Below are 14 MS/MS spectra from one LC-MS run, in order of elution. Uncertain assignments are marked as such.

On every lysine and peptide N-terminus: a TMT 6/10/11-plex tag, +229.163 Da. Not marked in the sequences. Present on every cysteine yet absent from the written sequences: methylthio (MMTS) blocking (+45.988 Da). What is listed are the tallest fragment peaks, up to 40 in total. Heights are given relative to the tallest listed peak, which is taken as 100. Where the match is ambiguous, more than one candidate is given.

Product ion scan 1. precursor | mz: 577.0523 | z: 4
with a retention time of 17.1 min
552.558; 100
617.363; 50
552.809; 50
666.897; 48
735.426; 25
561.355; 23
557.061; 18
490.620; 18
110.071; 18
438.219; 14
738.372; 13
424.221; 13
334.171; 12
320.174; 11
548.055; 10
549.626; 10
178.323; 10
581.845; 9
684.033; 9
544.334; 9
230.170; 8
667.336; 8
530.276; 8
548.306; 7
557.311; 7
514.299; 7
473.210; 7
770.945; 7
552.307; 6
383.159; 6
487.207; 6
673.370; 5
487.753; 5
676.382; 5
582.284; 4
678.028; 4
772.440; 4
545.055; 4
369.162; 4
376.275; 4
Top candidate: SS[Phospho]SGHAHVAKEN[Deamidated]GQK, probability 90%
Elemental formula: C86[13C]12H161N25[15N]3O33P
Monoisotopic mass: 2304.1832 Da
Bonds covered: 8 of 14
From protein: Aspartate-beta-hydroxylase (Asph, A2AL78)
Location: 228-242
Taxon: Mus musculus
Fragment assignments: 110.071 [imm(H)], 230.170 [cleaved tag], 334.171 [b5-H3PO4²⁺], 376.275 [y1], 383.159 [b5²⁺], 438.219 [b7-H3PO4²⁺], 487.207 [b7²⁺], 487.753 [b8-H3PO4²⁺], 490.620 [y9³⁺], 514.299 [y10³⁺], 530.276 [b4-H3PO4], 544.334 [y3-NH3], 552.558 [precursor-H3PO4⁴⁺], 552.809 [precursor-H3PO4⁴⁺ 13C], 561.355 [y3], 581.845 [y6²⁺], 582.284 [b12³⁺], 617.363 [y7²⁺], 666.897 [y8²⁺], 667.336 [b5-H3PO4], 673.370 [int. AKEN[Deamidated]], 676.382 [y4], 735.426 [y9²⁺], 738.372 [b6-H3PO4], 770.945 [y10²⁺]

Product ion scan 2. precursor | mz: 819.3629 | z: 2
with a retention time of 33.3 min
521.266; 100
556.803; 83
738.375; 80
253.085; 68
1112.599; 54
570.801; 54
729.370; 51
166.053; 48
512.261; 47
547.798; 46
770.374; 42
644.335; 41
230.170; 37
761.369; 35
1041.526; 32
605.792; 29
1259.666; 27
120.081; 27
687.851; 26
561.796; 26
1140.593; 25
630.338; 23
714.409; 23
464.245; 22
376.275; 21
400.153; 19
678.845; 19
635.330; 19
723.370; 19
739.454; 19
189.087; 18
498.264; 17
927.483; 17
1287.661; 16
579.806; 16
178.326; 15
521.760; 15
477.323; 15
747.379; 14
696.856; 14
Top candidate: RAGAEGSS[Phospho]NVFSM[Oxidation], probability 65%; alternatively RAGAEGS[Phospho]SNVFSM[Oxidation], probability 35%
These differ only in where the modification sits.
From protein: Myosin regulatory light chain 11 (Myl11, P97457)
Location: 9-21
Taxon: Mus musculus
Fragment assignments (best match): 120.081 [imm(F)], 166.053 [y1], 189.087 [y2-CH4SO], 230.170 [cleaved tag], 253.085 [y2], 400.153 [y3], 464.245 [b8-H3PO4²⁺], 521.266 [b9-H3PO4²⁺], 570.801 [b10-H3PO4²⁺], 644.335 [b11-H3PO4²⁺], 687.851 [b12-H3PO4²⁺], 714.409 [b5], 770.374 [precursor-H3PO4²⁺], 927.483 [b8-H3PO4], 1041.526 [b9-H3PO4], 1140.593 [b10-H3PO4], 1287.661 [b11-H3PO4]

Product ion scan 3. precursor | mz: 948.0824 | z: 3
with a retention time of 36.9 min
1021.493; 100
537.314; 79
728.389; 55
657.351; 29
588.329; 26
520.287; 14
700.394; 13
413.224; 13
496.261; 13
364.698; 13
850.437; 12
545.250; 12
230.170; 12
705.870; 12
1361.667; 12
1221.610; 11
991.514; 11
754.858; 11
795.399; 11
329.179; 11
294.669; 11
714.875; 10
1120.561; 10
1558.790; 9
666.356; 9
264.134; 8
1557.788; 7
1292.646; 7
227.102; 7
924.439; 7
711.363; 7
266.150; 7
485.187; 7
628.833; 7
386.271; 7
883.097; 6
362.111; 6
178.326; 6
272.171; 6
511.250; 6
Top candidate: RSDS[Phospho]APPS[Phospho]PVS[Phospho]ATVPEEEPPAPR, probability 98%
Elemental formula: C109[13C]4H184N30[15N]O48P3
Monoisotopic mass: 2841.2227 Da
Bonds covered: 11 of 22
From protein: Junctophilin-2 (Jph2, Q9ET78)
Location: 590-612
Taxon: Mus musculus
Fragment assignments: 227.102 [int. PE], 230.170 [cleaved tag], 266.150 [int. APP], 272.171 [y2], 294.669 [b3²⁺], 329.179 [b4-H3PO4²⁺], 362.111 [int. PPS[Phospho]], 364.698 [b5-H3PO4²⁺], 386.271 [b1], 413.224 [b6-H3PO4²⁺], 485.187 [int. PEEE], 511.250 [y9²⁺], 520.287 [y5-NH3], 537.314 [y5], 545.250 [b8-H3PO4²⁺], 588.329 [b3], 657.351 [b4-H3PO4], 666.356 [y6], 728.389 [b5-H3PO4], 795.399 [y7], 924.439 [y8], 1021.493 [y9], 1120.561 [y10], 1221.610 [y11], 1292.646 [y12], 1361.667 [y13-H3PO4], 1557.788 [y15-H3PO4], 1558.790 [y15-H3PO4 13C]

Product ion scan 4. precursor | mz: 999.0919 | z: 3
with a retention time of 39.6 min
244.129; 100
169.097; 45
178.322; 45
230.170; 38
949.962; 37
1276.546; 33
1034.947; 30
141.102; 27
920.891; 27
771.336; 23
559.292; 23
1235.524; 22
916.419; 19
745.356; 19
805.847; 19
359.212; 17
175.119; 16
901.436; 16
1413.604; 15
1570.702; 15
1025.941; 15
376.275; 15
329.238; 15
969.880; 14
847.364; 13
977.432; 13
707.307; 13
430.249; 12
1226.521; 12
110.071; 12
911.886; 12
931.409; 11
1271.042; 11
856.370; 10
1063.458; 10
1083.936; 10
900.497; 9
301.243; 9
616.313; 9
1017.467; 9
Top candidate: EAEGEGNTGSDHQS[Phospho]TELDGTQDAIPAG, probability 95%; alternatively EAEGEGNTGSDHQST[Phospho]ELDGTQDAIPAG, probability 5%
These differ only in where the modification sits.
Elemental formula: C114[13C]4H185N33[15N]O55P
Monoisotopic mass: 2994.2567 Da
Bonds covered: 13 of 26
From protein: Isoform 2 of Sarcalumenin (Srl, Q7TQ48-1)
Location: 215-241
Taxon: Mus musculus
Peptide ends: one end was not made by the enzyme
Fragment assignments (best match): 110.071 [imm(H)], 141.102 [int. PA-CO], 169.097 [int. PA], 230.170 [cleaved tag], 244.129 [y3], 359.212 [b1], 430.249 [b2], 559.292 [b3], 616.313 [b4], 707.307 [b12²⁺], 745.356 [b5], 771.336 [b13²⁺], 805.847 [b14-H3PO4²⁺], 856.370 [b15-H3PO4²⁺], 916.419 [b7], 920.891 [b16-H3PO4²⁺], 969.880 [b16²⁺], 977.432 [b17-H3PO4²⁺], 1017.467 [b8], 1034.947 [b18-H3PO4²⁺], 1063.458 [b19-H3PO4²⁺], 1083.936 [b18²⁺], 1235.524 [b22-H3PO4²⁺], 1271.042 [b23-H3PO4²⁺], 1276.546 [b11], 1413.604 [b12]

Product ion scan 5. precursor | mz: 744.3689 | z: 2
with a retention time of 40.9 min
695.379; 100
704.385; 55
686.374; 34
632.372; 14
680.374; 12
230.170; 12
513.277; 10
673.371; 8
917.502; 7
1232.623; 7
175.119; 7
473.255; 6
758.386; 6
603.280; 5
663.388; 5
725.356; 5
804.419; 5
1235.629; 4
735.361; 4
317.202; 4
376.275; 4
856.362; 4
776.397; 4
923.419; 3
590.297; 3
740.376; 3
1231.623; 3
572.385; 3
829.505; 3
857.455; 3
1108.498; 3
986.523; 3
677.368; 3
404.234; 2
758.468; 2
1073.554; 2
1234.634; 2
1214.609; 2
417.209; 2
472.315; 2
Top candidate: SSS[Phospho]LGDVVTGTR, probability 90%
Elemental formula: C55[13C]4H104N16[15N]O25P
Monoisotopic mass: 1486.7231 Da
Bonds covered: 6 of 11
From protein: Voltage-dependent L-type calcium channel subunit beta-1 (Cacnb1, Q8R3Z5)
Location: 191-202
Taxon: Mus musculus
Peptide ends: one end was not made by the enzyme
Fragment assignments: 175.119 [y1], 230.170 [cleaved tag], 317.202 [b1], 404.234 [b2], 417.209 [y4-NH3], 473.255 [b3-H3PO4], 632.372 [y6], 695.379 [precursor-H3PO4²⁺], 735.361 [precursor-H2O²⁺], 758.386 [b6-H3PO4], 804.419 [y8], 856.362 [b6], 857.455 [b7-H3PO4], 917.502 [y9], 986.523 [y10-H3PO4], 1073.554 [y11-H3PO4]

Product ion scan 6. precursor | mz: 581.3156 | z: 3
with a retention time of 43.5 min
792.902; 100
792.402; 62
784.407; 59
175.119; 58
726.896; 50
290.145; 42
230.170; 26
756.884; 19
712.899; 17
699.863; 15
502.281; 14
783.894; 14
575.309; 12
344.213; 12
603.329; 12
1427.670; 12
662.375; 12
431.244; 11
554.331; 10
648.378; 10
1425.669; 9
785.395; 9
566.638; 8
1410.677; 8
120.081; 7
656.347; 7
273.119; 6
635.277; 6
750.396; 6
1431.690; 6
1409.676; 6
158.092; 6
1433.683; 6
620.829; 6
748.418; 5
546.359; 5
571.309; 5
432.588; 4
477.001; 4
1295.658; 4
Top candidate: NSATFKS[Dehydrated]FEDR, probability 85%
Elemental formula: C72[13C]8H122N18[15N]2O23
Monoisotopic mass: 1740.9201 Da
Bonds covered: 9 of 10
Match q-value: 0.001
From protein: Tumor protein D54 (Tpd52l2, Q9CYZ2)
Location: 174-184
Taxon: Mus musculus
Fragment assignments: 120.081 [imm(F)], 158.092 [y1-NH3], 175.119 [y1], 230.170 [cleaved tag], 273.119 [y2-NH3], 290.145 [y2], 344.213 [b1], 431.244 [b2], 502.281 [b3], 554.331 [b6²⁺], 575.309 [precursor-H2O³⁺], 603.329 [b4], 620.829 [y8²⁺], 635.277 [y5], 656.347 [y9²⁺], 662.375 [b8²⁺], 699.863 [y10²⁺], 726.896 [b9²⁺], 750.396 [b5], 784.407 [b10²⁺]

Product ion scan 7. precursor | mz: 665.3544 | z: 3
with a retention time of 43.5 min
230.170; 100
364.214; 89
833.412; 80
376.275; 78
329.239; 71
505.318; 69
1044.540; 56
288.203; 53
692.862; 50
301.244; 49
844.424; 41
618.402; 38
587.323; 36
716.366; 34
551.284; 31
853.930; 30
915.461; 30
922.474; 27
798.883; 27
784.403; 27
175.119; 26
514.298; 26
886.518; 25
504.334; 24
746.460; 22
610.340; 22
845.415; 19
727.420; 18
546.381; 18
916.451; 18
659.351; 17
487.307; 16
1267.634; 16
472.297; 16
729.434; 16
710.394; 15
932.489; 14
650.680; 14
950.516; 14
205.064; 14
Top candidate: VPS[Dehydrated]DSSLGTPDGRPELR, probability 30%; alternatively VPSD[Dehydrated]SSLGTPDGRPELR, probability 10%
These differ only in where the modification sits.
Fragment assignments (best match): 175.119 [y1], 230.170 [cleaved tag], 288.203 [y2], 301.244 [a1], 329.239 [b1], 364.214 [y6²⁺], 514.298 [y4], 610.340 [b4], 659.351 [precursor-H2O³⁺], 692.862 [y13²⁺], 710.394 [y6-NH3], 727.420 [y6], 784.403 [b6], 833.412 [y16²⁺], 845.415 [b15-NH3²⁺], 853.930 [b15²⁺], 922.474 [y8-NH3], 1267.634 [b11]

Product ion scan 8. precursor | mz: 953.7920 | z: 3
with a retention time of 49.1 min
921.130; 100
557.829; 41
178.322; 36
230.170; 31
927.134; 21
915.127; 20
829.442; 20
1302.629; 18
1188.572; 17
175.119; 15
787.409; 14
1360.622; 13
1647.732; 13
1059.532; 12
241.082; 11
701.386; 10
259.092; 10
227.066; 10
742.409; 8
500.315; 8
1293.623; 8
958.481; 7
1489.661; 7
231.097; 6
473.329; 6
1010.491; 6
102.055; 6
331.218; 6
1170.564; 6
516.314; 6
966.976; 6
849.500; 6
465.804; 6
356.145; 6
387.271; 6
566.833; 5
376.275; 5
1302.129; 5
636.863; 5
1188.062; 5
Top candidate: TLKESDSAEGDET[Phospho]ESPEQ[Deamidated]LVR, probability 85%
Elemental formula: C110[13C]8H194N27[15N]2O50P
Monoisotopic mass: 2858.3476 Da
Bonds covered: 9 of 20
Fragment assignments: 102.055 [imm(E)], 175.119 [y1], 230.170 [cleaved tag], 231.097 [int. EQ[Deamidated]-CO], 241.082 [int. EQ[Deamidated]-H2O], 259.092 [int. EQ[Deamidated]], 331.218 [b1], 356.145 [int. PEQ[Deamidated]], 387.271 [y3], 465.804 [b4²⁺], 500.315 [b5-H2O²⁺], 516.314 [y4], 557.829 [b6-H2O²⁺], 566.833 [b6²⁺], 636.863 [b8-H2O²⁺], 701.386 [b9-H2O²⁺], 742.409 [y6], 787.409 [b11-H2O²⁺], 829.442 [y7], 921.130 [precursor-H3PO4³⁺], 958.481 [y8], 966.976 [b14-H3PO4²⁺], 1010.491 [b15-H3PO4²⁺], 1170.564 [y10-H3PO4], 1188.062 [b18-H3PO4²⁺]

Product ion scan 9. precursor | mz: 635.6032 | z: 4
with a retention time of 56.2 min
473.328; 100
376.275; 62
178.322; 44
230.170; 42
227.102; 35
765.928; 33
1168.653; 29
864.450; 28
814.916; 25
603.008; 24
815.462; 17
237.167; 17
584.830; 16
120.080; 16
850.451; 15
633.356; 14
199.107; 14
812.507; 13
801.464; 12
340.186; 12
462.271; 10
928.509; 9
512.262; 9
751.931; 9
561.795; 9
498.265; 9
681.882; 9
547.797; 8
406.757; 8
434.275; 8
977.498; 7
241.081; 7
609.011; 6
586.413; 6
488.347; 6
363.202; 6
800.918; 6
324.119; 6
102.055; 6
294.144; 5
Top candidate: IITQREES[Phospho]PPPAVPEIPK, probability 75%; alternatively IIT[Phospho]QREESPPPAVPEIPK, probability 15%
These differ only in where the modification sits.
From protein: Titin (Ttn, A2ASS6)
Location: 10274-10291
Taxon: Mus musculus
Fragment assignments (best match): 102.055 [imm(E)], 199.107 [int. PE-CO], 227.102 [int. PE], 230.170 [cleaved tag], 237.167 [y2²⁺], 340.186 [int. PEI], 363.202 [int. PPPA], 376.275 [y1], 406.757 [y5²⁺], 462.271 [int. PPPAV], 473.328 [y2], 584.830 [b8-H3PO4²⁺], 586.413 [y3], 633.356 [b9-H3PO4²⁺], 681.882 [b10-H3PO4²⁺], 765.928 [b12-H3PO4²⁺], 812.507 [y5], 814.916 [b12²⁺], 815.462 [b13-H3PO4²⁺], 864.450 [b13²⁺], 928.509 [b15-H3PO4²⁺], 977.498 [b15²⁺], 1168.653 [b8-H3PO4]

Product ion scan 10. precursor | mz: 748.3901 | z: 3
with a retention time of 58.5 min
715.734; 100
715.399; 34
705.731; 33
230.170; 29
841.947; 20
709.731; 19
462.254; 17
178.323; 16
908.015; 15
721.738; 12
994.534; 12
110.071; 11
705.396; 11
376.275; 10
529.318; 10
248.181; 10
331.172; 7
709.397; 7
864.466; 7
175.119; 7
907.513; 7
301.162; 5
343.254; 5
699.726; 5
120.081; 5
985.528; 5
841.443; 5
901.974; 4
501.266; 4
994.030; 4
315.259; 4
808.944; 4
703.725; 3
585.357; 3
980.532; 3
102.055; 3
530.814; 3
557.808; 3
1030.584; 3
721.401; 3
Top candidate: IADFSTHLINKDSS[Phospho]R picked at isotope +1, probability 55%; alternatively IADFSTHLINKDS[Phospho]SR picked at isotope +1, probability 35%
These differ only in where the modification sits.
From protein: Titin (Ttn, A2ASS6)
Location: 23301-23315
Taxon: Mus musculus
Fragment assignments (best match): 110.071 [imm(H)], 120.081 [imm(F)], 175.119 [y1], 230.170 [cleaved tag], 315.259 [a1], 331.172 [y3-H3PO4], 343.254 [b1], 501.266 [b7²⁺], 529.318 [b3], 557.808 [b8²⁺], 715.399 [precursor-H3PO4³⁺], 715.734 [precursor-H3PO4³⁺ 13C], 864.466 [b6], 907.513 [b12²⁺], 908.015 [b12²⁺ 13C], 1030.584 [y7-H3PO4]

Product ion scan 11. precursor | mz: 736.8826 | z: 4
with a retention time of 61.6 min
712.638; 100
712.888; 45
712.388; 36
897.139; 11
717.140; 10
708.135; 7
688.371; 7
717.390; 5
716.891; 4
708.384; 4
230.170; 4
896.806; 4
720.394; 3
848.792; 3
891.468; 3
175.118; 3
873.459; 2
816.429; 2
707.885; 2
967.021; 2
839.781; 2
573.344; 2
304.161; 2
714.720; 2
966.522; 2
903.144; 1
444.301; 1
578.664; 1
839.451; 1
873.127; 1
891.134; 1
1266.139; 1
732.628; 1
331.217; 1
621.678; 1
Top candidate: TLEDQVSELKS[Phospho]KEEEQQ[Deamidated]R, probability 70%; alternatively TLEDQVSELKS[Phospho]KEEEQ[Deamidated]QR, probability 5%
Fragment assignments (best match): 175.118 [y1], 230.170 [cleaved tag], 304.161 [y2], 331.217 [b1], 444.301 [b2], 573.344 [b3], 688.371 [b4], 712.388 [precursor-H3PO4⁴⁺], 712.638 [precursor-H3PO4⁴⁺ 13C], 712.888 [precursor-H3PO4⁴⁺ 13C2], 732.628 [precursor-NH3⁴⁺], 816.429 [b5], 966.522 [y12-H3PO4²⁺], 967.021 [y12-H3PO4²⁺ 13C]

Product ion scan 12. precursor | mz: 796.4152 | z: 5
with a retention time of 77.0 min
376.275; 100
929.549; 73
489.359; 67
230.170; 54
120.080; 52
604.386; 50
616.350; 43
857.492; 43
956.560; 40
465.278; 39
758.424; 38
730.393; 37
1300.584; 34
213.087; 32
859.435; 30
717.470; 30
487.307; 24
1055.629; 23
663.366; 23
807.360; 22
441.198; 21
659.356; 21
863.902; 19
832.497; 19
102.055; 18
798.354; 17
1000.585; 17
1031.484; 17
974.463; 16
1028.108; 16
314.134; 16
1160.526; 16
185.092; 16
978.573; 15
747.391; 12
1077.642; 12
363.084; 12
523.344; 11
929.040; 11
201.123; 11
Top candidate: VSAENEN[Deamidated]GEGT[Phospho]PSEIVVVAKDDVVAPDLDLK, probability 90%
Elemental formula: C161[13C]12H285N37[15N]3O63P
Monoisotopic mass: 3977.0378 Da
Bonds covered: 18 of 30
From protein: Titin (Ttn, A2ASS6)
Location: 21744-21774
Taxon: Mus musculus
Fragment assignments: 102.055 [imm(E)], 185.092 [int. PS], 213.087 [int. PD], 230.170 [cleaved tag], 314.134 [int. PSE], 376.275 [y1], 441.198 [int. PDLD], 465.278 [y6²⁺], 487.307 [b3], 489.359 [y2], 604.386 [y3], 616.350 [b4], 659.356 [int. AKDD], 717.470 [y4], 730.393 [b5], 832.497 [y5], 859.435 [b6], 929.040 [y13²⁺], 929.549 [y6], 974.463 [b7], 978.573 [y14²⁺], 1000.585 [y7], 1028.108 [y15²⁺], 1031.484 [b8], 1077.642 [y16²⁺], 1160.526 [b9], 1300.584 [b11-H3PO4]

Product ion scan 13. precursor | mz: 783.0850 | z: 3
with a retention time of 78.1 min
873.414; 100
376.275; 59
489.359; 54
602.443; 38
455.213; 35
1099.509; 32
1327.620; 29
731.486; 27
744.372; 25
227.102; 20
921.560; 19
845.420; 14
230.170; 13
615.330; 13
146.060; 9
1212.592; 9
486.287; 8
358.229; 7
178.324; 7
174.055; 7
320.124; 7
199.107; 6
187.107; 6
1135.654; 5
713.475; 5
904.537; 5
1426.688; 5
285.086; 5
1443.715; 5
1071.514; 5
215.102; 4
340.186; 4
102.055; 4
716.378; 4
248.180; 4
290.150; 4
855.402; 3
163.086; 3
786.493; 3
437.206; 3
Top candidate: QQEEEPEIDVW[Trp->Kynurenin]ELLK, probability 90%
Elemental formula: C99[13C]8H169N21[15N]2O35
Monoisotopic mass: 2346.2361 Da
Bonds covered: 13 of 14
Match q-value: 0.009
From protein: Myosin-binding protein C, slow-type (Mybpc1, A0A571BEN1)
Location: 188-202
Taxon: Mus musculus
Fragment assignments: 102.055 [imm(E)], 187.107 [int. DV-CO], 199.107 [int. EP-CO], 215.102 [int. DV], 227.102 [int. EP], 230.170 [cleaved tag], 290.150 [int. VW[Trp->Kynurenin]], 320.124 [int. W[Trp->Kynurenin]E], 340.186 [int. PEI], 358.229 [b1], 376.275 [y1], 455.213 [int. PEID], 486.287 [b2], 489.359 [y2], 602.443 [y3], 615.330 [b3], 713.475 [y4-H2O], 716.378 [a4], 731.486 [y4], 744.372 [b4], 845.420 [a5], 855.402 [b5-H2O], 873.414 [b5], 904.537 [y5-NH3], 921.560 [y5], 1071.514 [a7], 1099.509 [b7], 1135.654 [y7], 1212.592 [b8], 1327.620 [b9], 1426.688 [b10]

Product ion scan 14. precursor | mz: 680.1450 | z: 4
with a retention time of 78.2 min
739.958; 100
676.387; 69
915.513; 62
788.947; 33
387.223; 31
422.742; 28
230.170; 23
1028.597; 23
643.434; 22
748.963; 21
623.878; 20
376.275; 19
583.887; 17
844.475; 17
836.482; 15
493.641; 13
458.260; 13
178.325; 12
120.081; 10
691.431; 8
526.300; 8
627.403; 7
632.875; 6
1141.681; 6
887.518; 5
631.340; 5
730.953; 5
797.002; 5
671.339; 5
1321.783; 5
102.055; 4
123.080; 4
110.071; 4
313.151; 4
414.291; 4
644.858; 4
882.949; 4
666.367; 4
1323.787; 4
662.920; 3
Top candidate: LAFDPAALLPGASPKS[Phospho]PGLK, probability 98%
Elemental formula: C115[13C]12H209N25[15N]3O34P
Monoisotopic mass: 2716.5537 Da
Bonds covered: 9 of 19
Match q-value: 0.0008
From protein: CapZ-interacting protein (Rcsd1, Q3UZA1)
Location: 93-112
Taxon: Mus musculus
Peptide ends: one end was not made by the enzyme
Fragment assignments: 120.081 [imm(F)], 230.170 [cleaved tag], 313.151 [int. PGAS], 376.275 [y1], 414.291 [b2], 526.300 [y11³⁺], 583.887 [y7-H3PO4²⁺], 627.403 [y8-H3PO4²⁺], 632.875 [y7²⁺], 643.434 [y4], 662.920 [y9-H3PO4²⁺], 676.387 [b4], 691.431 [y10-H3PO4²⁺], 739.958 [y11-H3PO4²⁺], 788.947 [y11²⁺], 836.482 [y12-H2O²⁺], 844.475 [b6], 887.518 [a7], 915.513 [b7], 1028.597 [b8], 1141.681 [b9]

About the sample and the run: The sample analysed here came from Mus musculus. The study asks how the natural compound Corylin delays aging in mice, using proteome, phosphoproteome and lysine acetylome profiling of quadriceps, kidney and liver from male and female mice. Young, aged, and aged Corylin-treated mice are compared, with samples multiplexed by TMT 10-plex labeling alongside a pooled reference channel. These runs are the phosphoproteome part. Recorded for this sample: strain: C57BL/6J; material: quadriceps muscle; extract: TiO2 phosphopeptide enrichment (acetyl-lysine flow-through); sex: female; mixed groups: young, aged, aged + Corylin, pooled reference. For digestion, trypsin was used. These spectra were measured on Orbitrap Fusion Lumos.